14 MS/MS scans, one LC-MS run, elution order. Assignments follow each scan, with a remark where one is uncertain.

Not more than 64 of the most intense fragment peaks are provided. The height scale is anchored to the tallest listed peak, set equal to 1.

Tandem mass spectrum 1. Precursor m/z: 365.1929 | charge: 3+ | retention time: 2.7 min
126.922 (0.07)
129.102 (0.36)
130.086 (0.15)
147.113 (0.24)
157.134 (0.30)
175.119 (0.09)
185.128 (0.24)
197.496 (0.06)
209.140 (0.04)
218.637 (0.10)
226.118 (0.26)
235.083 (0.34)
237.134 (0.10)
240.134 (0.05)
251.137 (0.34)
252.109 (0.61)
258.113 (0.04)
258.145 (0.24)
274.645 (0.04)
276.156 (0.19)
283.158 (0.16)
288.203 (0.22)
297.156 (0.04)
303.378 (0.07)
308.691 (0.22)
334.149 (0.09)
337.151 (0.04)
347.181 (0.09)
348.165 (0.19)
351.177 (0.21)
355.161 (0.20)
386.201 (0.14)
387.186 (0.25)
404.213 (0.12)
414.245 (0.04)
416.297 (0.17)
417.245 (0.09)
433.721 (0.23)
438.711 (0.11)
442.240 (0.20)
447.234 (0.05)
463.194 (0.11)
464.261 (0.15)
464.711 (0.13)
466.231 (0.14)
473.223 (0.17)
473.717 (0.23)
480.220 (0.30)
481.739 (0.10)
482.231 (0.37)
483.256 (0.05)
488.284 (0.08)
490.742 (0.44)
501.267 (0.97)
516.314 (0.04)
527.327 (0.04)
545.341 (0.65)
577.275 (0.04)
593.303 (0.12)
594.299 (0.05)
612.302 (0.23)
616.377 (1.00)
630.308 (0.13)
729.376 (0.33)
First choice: LNHVEPQEK
Confidence in the match: 0.99
Theoretical neutral mass: 1092.5564 Da | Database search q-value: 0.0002
Ions assigned:
y(4) 501.27
NH internal 252.11
y(8)^2+ 490.74
y(8)-NH3^2+ 482.23
y(1)-H2O 129.10
y(4)^2+ 251.14
y(6) 729.38
NHVE internal 480.22
PQ internal 226.12
y(3)-NH3 387.19
y(1) 147.11
y(2)-H2O 258.15
y(7)^2+ 433.72
y(5)-H2O 612.30
NHV internal 351.18
EPQ internal 355.16
b(3)-NH3 348.17
y(2) 276.16
y(1)-NH3 130.09
b(4) 464.26
y(3)-H2O 386.20
y(5) 630.31
y(3) 404.21
b(5) 593.30
y(8)-H2O^2+ 481.74
HV internal 237.13
b(3)-H2O 347.18
y(4)-H2O 483.26
b(4)-NH3 447.23
b(5)^2+ 297.16
EPQ-H2O internal 337.15
HV-CO internal 209.14

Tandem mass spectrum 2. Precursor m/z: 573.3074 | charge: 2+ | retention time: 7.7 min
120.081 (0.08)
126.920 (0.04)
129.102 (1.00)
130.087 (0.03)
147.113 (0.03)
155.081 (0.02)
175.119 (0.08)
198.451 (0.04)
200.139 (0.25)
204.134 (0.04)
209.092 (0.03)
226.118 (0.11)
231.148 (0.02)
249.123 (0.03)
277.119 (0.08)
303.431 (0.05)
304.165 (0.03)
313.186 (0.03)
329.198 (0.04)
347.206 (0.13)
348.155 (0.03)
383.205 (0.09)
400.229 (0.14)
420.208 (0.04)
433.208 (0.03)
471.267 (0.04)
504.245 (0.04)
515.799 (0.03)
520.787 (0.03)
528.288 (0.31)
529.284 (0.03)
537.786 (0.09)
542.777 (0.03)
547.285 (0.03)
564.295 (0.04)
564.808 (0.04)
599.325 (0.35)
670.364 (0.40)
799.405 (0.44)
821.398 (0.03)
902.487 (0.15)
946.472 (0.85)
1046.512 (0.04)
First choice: AKFEAAGAPGAR
Confidence in the match: 0.99
Theoretical neutral mass: 1144.5989 Da | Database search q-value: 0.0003
Ions assigned:
y(10) 946.47
y(9) 799.41
y(8) 670.36
y(7) 599.33
y(6) 528.29
b(2) 200.14
y(4) 400.23
b(3) 347.21
GAP internal 226.12
y(4)-NH3 383.21
y(11)^2+ 537.79
FE internal 277.12
imm F 120.08
y(1) 175.12
y(5) 471.27
b(3)-H2O 329.20
prec-H2O^2+ 564.30
FE-CO internal 249.12
FEA internal 348.16
b(5) 547.29
PG internal 155.08

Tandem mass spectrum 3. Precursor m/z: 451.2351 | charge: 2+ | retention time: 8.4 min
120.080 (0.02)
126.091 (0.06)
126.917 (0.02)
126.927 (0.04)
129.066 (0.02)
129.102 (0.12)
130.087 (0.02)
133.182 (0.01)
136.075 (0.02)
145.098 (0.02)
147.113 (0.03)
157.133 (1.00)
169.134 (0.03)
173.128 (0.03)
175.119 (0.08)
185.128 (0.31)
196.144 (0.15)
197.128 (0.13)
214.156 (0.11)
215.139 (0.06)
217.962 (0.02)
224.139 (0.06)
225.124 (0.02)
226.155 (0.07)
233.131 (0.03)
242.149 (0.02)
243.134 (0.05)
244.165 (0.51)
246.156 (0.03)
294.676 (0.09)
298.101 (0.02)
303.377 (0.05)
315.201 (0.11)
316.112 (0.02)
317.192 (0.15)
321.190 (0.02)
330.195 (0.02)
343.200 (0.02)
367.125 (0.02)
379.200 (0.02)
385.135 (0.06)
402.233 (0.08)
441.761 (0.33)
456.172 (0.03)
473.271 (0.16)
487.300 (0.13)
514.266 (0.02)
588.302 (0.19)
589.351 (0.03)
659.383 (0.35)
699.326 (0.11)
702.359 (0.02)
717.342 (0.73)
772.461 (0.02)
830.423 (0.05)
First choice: ALEDASAPK
Confidence in the match: 0.99
Theoretical neutral mass: 900.4553 Da | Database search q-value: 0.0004
Ions assigned:
a(2) 157.13
y(7) 717.34
y(2) 244.17
b(2) 185.13
y(6) 588.30
y(5) 473.27
y(1)-H2O 129.10
y(3) 315.20
y(7)-H2O 699.33
y(4) 402.23
y(2)-H2O 226.16
LE-CO internal 215.14
y(8) 830.42
LE internal 243.13
y(1) 147.11
LE-H2O internal 225.12
EDA-H2O internal 298.10
EDA internal 316.11
y(1)-NH3 130.09

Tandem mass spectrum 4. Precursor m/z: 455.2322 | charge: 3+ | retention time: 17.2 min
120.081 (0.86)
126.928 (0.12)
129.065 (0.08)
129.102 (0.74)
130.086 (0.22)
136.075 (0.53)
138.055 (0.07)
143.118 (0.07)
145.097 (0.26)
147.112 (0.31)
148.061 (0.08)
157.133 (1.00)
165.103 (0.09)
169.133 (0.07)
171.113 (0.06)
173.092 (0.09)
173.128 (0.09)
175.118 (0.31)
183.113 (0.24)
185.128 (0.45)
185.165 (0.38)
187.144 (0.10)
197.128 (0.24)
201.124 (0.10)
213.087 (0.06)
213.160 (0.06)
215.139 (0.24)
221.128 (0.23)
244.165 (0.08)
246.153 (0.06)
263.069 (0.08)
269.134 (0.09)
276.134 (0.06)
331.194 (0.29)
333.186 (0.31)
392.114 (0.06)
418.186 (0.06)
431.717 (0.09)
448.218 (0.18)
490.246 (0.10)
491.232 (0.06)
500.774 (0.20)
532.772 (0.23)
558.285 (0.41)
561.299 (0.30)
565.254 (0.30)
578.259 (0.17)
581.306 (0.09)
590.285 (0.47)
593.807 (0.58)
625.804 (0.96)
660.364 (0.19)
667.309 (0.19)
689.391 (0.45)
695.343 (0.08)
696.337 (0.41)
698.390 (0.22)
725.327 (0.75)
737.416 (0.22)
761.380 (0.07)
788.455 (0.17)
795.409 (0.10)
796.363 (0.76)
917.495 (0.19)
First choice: LADM(ox)EVKLDSAR
Confidence in the match: 0.90
Theoretical neutral mass: 1362.6813 Da | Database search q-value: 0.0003
Ions assigned:
a(2) 157.13
y(11)^2+ 625.80
y(11)-CH4SO^2+ 593.81
y(10)^2+ 590.29
y(6) 689.39
b(2) 185.13
y(10)-CH4SO^2+ 558.29
y(3) 333.19
y(1) 175.12
y(5) 561.30
y(9)^2+ 532.77
y(9)-CH4SO^2+ 500.77
y(8) 917.50
y(4) 448.22
y(7) 788.46
y(2) 246.15

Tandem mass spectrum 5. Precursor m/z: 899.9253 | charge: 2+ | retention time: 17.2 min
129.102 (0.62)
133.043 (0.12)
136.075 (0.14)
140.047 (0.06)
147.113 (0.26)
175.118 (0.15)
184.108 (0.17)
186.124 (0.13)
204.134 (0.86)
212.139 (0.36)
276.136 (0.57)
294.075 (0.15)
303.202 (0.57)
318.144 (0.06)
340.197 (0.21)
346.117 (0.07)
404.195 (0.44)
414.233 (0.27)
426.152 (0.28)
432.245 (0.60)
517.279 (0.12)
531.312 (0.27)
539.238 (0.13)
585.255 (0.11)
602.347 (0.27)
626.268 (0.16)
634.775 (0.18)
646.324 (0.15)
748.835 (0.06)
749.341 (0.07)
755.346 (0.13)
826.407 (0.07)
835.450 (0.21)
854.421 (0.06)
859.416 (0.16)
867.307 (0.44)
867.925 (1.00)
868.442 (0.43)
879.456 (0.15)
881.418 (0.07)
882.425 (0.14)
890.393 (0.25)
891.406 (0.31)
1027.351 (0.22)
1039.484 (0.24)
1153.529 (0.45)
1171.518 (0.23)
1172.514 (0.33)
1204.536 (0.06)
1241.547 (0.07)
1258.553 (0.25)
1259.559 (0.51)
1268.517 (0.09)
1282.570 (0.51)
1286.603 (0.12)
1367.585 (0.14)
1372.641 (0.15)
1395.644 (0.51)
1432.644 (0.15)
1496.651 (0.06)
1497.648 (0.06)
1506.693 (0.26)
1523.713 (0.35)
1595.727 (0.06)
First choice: M(ox)KQLENC(cam)NYAVEVGK
Confidence in the match: 0.99
Theoretical neutral mass: 1797.8390 Da | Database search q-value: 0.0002
Ions assigned:
prec-CH4SO^2+ 867.93
y(2) 204.13
y(1)-H2O 129.10
y(4) 432.25
y(3) 303.20
b(2) 276.14
y(11) 1282.57
y(12) 1395.64
y(10) 1153.53
b(3) 404.20
b(2)-CH4SO 212.14
y(13) 1523.71
prec-NH3^2+ 891.41
y(4)-H2O 414.23
y(6) 602.35
y(5) 531.31
y(13)-NH3 1506.69
y(1) 147.11
y(9) 1039.48
b(3)-CH4SO 340.20
b(10)^2+ 634.78
b(5) 646.32
y(8) 879.46
b(12)-CH4SO 1432.64
imm Y 136.08
y(2)-H2O 186.12
b(4) 517.28
imm C(cam) 133.04
b(12)^2+ 13C 749.34
y(14)^2+ 826.41
b(12) 13C 1497.65
b(13) 1595.73
b(10)-CH4SO 1204.54
b(12)^2+ 748.84
b(12) 1496.65

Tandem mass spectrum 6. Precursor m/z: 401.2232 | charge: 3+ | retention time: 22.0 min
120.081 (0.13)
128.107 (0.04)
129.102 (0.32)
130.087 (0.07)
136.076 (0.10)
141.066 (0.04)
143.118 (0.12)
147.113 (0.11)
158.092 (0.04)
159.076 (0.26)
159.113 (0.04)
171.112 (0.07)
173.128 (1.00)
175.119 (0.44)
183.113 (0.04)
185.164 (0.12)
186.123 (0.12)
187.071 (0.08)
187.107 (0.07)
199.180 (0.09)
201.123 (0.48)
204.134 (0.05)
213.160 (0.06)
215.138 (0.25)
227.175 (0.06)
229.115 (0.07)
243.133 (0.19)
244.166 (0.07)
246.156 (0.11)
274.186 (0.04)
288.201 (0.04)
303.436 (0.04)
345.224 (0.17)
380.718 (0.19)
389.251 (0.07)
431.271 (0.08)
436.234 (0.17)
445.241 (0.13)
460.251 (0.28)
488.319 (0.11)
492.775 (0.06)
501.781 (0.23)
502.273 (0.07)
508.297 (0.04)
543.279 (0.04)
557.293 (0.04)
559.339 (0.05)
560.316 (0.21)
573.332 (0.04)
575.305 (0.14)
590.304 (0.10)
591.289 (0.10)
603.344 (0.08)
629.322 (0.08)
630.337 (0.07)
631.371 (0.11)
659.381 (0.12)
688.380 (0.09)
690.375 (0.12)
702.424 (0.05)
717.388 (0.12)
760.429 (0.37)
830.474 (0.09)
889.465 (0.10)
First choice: DAGKISGLDVAR
Confidence in the match: 0.99
Theoretical neutral mass: 1200.6463 Da | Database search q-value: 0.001
Ions assigned:
y(1) 175.12
y(4) 460.25
a(2) 159.08
y(3) 345.22
y(7) 717.39
y(2) 246.16
y(8) 830.47
b(7) 629.32
b(2) 187.07
y(1)-NH3 158.09
y(10)^2+ 508.30
y(5) 573.33

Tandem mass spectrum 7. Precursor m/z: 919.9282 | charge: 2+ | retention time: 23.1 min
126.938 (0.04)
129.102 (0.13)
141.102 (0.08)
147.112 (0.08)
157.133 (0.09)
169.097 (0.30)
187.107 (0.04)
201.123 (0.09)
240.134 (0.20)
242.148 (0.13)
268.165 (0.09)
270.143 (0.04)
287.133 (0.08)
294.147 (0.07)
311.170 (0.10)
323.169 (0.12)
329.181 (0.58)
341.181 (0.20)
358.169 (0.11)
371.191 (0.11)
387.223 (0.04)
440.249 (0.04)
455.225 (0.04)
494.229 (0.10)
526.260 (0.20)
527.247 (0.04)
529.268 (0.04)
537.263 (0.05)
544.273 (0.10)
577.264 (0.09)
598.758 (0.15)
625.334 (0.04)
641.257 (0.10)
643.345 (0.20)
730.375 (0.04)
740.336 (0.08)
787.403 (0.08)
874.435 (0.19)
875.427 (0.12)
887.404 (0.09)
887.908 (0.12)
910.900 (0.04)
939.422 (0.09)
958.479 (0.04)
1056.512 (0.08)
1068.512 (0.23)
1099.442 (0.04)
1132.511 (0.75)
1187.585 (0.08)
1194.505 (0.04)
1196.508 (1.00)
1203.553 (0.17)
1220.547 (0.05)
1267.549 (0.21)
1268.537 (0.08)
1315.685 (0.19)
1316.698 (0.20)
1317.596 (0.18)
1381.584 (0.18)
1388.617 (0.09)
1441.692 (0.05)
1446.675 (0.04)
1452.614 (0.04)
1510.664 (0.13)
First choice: VSVTANAPC(cam)AQVM(ox)AEM(ox)K
Confidence in the match: 0.99
Theoretical neutral mass: 1837.8372 Da | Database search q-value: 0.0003
Ions assigned:
y(10) 1196.51
y(10)-CH4SO 1132.51
b(2)-H2O 169.10
y(11) 1267.55
b(7) 643.35
y(12) 1381.58
y(12)-CH4SO 1317.60
y(11)-CH4SO 1203.55
y(10)^2+ 598.76
y(1)-H2O 129.10
y(8)-CH4SO 875.43
TANA internal 358.17
y(5) 641.26
y(4) 494.23
b(3)-H2O 268.17
y(5)-CH4SO 577.26
y(8) 939.42
y(13)-CH4SO 1388.62
TAN internal 287.13
y(1) 147.11
y(6) 740.34
y(2) 294.15
y(9) 1099.44
y(13) 1452.61
b(7)-H2O 625.33
b(4) 387.22
b(5)-H2O 440.25
b(2) 187.11

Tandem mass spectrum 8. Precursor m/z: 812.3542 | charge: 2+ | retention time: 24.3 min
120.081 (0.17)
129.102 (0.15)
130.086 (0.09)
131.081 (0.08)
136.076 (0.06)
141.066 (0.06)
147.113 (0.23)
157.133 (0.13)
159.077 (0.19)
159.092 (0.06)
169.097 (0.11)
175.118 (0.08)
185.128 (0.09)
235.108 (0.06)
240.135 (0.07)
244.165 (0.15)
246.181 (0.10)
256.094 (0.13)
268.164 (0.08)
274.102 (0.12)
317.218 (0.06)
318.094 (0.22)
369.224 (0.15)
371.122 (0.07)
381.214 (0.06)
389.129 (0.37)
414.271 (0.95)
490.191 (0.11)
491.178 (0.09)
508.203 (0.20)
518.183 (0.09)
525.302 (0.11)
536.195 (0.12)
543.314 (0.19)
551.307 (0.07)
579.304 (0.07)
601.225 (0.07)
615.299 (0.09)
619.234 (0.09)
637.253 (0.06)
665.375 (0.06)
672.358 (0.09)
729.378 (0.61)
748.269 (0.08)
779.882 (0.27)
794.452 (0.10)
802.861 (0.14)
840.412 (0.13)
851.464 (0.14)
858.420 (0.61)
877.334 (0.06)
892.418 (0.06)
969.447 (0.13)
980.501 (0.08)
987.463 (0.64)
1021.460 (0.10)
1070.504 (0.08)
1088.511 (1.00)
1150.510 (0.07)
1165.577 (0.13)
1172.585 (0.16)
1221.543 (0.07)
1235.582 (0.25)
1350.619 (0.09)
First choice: ASDDFTEEGEEPAVK
Confidence in the match: 0.99
Theoretical neutral mass: 1622.6948 Da | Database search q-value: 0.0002
Ions assigned:
y(10) 1088.51
y(4) 414.27
y(9) 987.46
y(7) 729.38
y(8) 858.42
b(4) 389.13
y(11) 1235.58
y(1) 147.11
SDD internal 318.09
a(5) 508.20
b(2) 159.08
y(5) 543.31
imm F 120.08
y(1)-H2O 129.10
y(9)-H2O 969.45
b(3)-H2O 256.09
y(8)-H2O 840.41
b(3) 274.10
b(5) 536.20
PA internal 169.10
y(5)-H2O 525.30
y(2) 246.18
y(1)-NH3 130.09
b(6)-H2O 619.23
y(12) 1350.62
y(6) 672.36
b(5)-H2O 518.18
PAV internal 268.16
b(7)-H2O 748.27
y(10)-H2O 1070.50
a(2) 131.08
b(4)-H2O 371.12
b(6) 637.25
b(2)-H2O 141.07
y(3) 317.22

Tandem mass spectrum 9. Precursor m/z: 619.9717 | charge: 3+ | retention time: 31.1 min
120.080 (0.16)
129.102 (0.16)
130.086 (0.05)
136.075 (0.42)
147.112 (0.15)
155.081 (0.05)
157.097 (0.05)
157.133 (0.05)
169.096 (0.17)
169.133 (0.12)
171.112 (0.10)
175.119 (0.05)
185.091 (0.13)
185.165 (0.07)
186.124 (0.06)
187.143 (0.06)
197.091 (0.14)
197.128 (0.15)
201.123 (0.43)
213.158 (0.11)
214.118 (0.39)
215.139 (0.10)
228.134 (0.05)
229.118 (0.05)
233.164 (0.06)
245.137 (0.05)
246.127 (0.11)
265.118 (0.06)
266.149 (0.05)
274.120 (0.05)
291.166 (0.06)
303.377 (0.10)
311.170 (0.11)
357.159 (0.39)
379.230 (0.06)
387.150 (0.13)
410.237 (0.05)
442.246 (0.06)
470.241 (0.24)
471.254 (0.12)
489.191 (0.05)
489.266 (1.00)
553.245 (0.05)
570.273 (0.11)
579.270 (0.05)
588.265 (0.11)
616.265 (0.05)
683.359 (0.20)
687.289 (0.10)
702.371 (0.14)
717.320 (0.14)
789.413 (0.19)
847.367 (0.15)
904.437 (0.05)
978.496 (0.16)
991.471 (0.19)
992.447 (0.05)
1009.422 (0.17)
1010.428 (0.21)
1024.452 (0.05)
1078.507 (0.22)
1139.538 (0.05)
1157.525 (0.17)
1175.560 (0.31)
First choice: VNPVC(cam)LPSSDSNVPTGSK
Confidence in the match: 0.99
Theoretical neutral mass: 1856.8938 Da | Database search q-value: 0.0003
Ions assigned:
y(5) 489.27
b(2) 214.12
PVC(cam) internal 357.16
y(12) 1175.56
PVC(cam)L internal 470.24
y(11) 1078.51
b(6) 683.36
y(8) 789.41
y(10) 991.47
y(12)-H2O 1157.53
y(1)-H2O 129.10
y(1) 147.11
PV internal 197.13
y(7) 702.37
b(2)-NH3 197.09
PSSD internal 387.15
PS internal 185.09
PV-CO internal 169.13
y(5)-H2O 471.25
b(3) 311.17
C(cam)L-CO internal 246.13
b(5) 570.27
a(2) 186.12
y(3) 291.17
PS-CO internal 157.10
y(9) 904.44
C(cam)L internal 274.12
b(4) 410.24
y(12)-H2O^2+ 579.27
y(1)-NH3 130.09
b(5)-NH3 553.25
y(5)^2+ 245.14

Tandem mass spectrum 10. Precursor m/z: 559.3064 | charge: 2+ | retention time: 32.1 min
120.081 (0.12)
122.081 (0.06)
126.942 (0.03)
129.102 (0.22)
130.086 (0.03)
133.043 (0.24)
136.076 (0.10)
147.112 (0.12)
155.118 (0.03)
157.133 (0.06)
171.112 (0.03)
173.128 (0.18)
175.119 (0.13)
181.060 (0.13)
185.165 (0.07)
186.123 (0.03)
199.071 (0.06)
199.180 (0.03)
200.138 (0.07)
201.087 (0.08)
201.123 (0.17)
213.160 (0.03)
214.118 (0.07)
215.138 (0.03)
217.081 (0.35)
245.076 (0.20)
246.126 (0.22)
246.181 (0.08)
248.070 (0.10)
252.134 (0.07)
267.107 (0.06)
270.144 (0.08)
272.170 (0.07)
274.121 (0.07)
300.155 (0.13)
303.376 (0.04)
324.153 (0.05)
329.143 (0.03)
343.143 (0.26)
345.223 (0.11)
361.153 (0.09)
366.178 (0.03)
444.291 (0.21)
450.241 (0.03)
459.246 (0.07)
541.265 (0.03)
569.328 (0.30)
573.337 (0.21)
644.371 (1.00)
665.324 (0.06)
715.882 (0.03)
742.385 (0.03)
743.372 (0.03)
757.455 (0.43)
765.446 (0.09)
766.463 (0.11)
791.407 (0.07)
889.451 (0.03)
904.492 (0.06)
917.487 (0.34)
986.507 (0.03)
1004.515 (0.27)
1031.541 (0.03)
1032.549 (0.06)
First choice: LSC(cam)IAEVGIR
Confidence in the match: 0.99
Theoretical neutral mass: 1116.5961 Da | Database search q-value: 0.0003
Ions assigned:
y(6) 644.37
y(7) 757.46
y(8) 917.49
y(9) 1004.52
b(3)-H2O 343.14
imm C(cam) 133.04
C(cam)I-CO internal 246.13
y(5) 573.34
y(4) 444.29
a(2) 173.13
b(2) 201.12
y(1) 175.12
AEV internal 300.16
y(3) 345.22
SC(cam) internal 248.07
b(3) 361.15
AE internal 201.09
y(8)^2+ 459.25
C(cam)I internal 274.12
y(8)-H2O^2+ 450.24
GI internal 171.11
y(9)-H2O 986.51

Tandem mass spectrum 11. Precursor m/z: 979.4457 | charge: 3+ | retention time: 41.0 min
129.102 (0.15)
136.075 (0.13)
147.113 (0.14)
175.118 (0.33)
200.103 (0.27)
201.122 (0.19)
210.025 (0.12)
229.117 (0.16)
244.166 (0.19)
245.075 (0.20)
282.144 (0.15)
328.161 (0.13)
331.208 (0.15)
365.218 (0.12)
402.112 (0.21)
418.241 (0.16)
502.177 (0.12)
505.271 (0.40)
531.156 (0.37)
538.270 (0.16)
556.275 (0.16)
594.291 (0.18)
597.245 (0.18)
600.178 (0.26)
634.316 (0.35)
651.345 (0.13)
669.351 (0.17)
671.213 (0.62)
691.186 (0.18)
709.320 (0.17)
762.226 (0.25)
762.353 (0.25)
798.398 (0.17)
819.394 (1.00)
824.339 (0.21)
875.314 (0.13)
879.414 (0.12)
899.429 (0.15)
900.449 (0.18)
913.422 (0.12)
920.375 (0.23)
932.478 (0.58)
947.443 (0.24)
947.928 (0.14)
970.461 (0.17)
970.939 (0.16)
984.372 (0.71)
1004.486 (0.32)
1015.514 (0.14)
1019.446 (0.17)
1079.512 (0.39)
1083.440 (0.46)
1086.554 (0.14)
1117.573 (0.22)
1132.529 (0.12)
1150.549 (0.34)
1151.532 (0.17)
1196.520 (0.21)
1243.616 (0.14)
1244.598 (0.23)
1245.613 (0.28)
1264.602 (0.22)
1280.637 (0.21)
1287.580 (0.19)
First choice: EVAQQLEDLNQEM(ox)QNAM(ox)LGQESSGVR
Confidence in the match: 0.90
Theoretical neutral mass: 2935.3288 Da | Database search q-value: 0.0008
Ions assigned:
y(8) 819.39
y(9) 932.48
y(5) 505.27
y(10) 1079.51
y(6) 634.32
y(11) 1150.55
y(1) 175.12
y(12) 1264.60
a(2) 201.12
b(6) 669.35
b(7) 798.40
b(5) 556.28
y(4) 418.24
b(2) 229.12
b(3)-H2O 282.14
y(3) 331.21
y(11)-CH4SO 1086.55
y(10)-CH4SO 1015.51
b(6)-H2O 651.35
AQQ internal 328.16
b(8) 913.42
y(11)-H2O 1132.53

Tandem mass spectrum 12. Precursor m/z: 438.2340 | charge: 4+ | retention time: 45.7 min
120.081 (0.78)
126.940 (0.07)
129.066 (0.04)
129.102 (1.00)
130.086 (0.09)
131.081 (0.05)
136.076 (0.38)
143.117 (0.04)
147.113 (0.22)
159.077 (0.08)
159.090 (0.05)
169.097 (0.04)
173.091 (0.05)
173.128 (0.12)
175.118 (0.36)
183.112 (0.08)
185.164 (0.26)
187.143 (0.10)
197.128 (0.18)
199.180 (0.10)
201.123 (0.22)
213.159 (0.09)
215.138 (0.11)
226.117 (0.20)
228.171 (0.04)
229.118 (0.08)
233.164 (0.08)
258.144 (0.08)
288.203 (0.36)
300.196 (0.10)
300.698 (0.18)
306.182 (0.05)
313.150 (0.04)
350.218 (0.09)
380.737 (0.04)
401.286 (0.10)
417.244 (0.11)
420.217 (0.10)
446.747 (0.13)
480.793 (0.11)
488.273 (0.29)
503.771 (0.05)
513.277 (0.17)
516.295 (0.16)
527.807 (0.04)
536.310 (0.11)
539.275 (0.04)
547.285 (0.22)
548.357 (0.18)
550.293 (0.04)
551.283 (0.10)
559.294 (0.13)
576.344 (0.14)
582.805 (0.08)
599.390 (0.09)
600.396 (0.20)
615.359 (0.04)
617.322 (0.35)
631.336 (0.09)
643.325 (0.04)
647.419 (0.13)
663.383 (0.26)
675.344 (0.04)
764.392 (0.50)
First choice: VKEQTASNKFEAEIR
Confidence in the match: 0.99
Theoretical neutral mass: 1748.9057 Da | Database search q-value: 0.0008
Ions assigned:
imm F 120.08
y(6) 764.39
y(2) 288.20
y(1) 175.12
y(5) 617.32
y(9)^2+ 547.29
y(7)^2+ 446.75
y(3) 417.24
y(10)^2+ 582.81
y(8)^2+ 503.77
b(2) 228.17

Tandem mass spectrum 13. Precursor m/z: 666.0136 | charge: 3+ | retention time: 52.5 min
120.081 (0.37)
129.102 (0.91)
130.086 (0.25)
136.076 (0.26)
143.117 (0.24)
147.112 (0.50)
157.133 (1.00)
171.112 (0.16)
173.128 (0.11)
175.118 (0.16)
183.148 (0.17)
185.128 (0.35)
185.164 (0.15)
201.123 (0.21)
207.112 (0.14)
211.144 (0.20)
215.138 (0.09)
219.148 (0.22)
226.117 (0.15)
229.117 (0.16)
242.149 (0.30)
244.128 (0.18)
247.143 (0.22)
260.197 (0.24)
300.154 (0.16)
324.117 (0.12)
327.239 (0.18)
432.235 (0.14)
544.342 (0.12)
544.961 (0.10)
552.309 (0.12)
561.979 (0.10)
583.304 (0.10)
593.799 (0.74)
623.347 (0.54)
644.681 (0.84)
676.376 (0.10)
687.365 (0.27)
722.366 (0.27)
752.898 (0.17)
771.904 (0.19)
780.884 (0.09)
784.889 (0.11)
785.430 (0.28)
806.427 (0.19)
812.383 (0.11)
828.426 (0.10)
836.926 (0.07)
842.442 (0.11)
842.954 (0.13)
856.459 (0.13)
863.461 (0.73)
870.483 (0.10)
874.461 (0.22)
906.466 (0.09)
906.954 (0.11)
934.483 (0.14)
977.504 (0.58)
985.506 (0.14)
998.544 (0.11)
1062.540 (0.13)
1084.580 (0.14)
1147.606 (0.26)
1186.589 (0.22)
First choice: AIDKMIVM(ox)GSKM(ox)DGNLLK
Confidence in the match: 0.60
Close rivals: AIDKM(ox)IVM(ox)GSKMDGNLLK (confidence 0.15); AIDKM(ox)IVMGSKM(ox)DGNLLK (confidence 0.10)
Positional isomers that this scan does not fully resolve.
Ions assigned (top candidate):
a(2) 157.13
y(1)-H2O 129.10
prec-CH4SO^3+ 644.68
y(1) 147.11
b(2) 185.13
y(1)-NH3 130.09
y(2) 260.20
y(16)-CH4SO^2+ 874.46
y(14)-CH4SO^2+ 752.90
b(3) 300.15
b(10) 1062.54
y(5) 544.34
y(14)^2+ 784.89
b(15)^2+ 812.38
y(16)^2+ 906.47

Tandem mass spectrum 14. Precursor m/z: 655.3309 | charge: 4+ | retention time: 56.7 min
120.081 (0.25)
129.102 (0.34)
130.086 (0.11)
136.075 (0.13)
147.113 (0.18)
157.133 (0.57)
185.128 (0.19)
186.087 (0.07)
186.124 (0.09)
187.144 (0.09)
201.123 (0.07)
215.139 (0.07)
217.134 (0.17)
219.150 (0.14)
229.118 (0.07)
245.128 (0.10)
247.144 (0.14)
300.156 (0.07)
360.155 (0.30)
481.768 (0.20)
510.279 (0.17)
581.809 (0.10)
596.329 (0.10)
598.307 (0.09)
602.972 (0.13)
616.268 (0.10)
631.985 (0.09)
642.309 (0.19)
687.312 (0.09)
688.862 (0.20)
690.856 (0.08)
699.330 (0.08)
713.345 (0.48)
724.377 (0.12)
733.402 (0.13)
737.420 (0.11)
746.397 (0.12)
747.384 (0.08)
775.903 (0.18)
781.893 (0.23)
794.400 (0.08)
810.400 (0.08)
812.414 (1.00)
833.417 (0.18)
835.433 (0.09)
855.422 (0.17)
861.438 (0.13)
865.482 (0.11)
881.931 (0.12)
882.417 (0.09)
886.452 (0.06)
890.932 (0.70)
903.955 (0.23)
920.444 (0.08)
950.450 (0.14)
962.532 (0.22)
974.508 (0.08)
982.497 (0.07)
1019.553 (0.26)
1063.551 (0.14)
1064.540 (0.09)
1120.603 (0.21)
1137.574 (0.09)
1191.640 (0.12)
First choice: LGPKDSDVPFDAGQATGPGASVEFKK
Confidence in the match: 0.99
Theoretical neutral mass: 2617.3024 Da | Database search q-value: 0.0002
Ions assigned:
b(8) 812.41
b(7) 713.35
y(1)-H2O 129.10
PFD internal 360.16
y(10) 1019.55
imm F 120.08
y(16)^2+ 781.89
y(18)^2+ 903.96
y(9) 962.53
y(11) 1120.60
y(14)^2+ 688.86
y(9)^2+ 481.77
PKDSDV internal 642.31
y(1) 147.11
y(17)^2+ 855.42
y(10)^2+ 510.28
PF-CO internal 217.13
b(5)-H2O^2+ 247.14
y(18)^3+ 602.97
y(15)^2+ 724.38
y(12) 1191.64
y(8) 865.48
y(6) 737.42
y(1)-NH3 130.09
PFDAGQ internal 616.27
PF internal 245.13
b(8)-H2O 794.40
VE-CO internal 201.12
GQ internal 186.09
VE internal 229.12

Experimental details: Enzyme used for proteolysis: trypsin. The fragments were produced by HCD.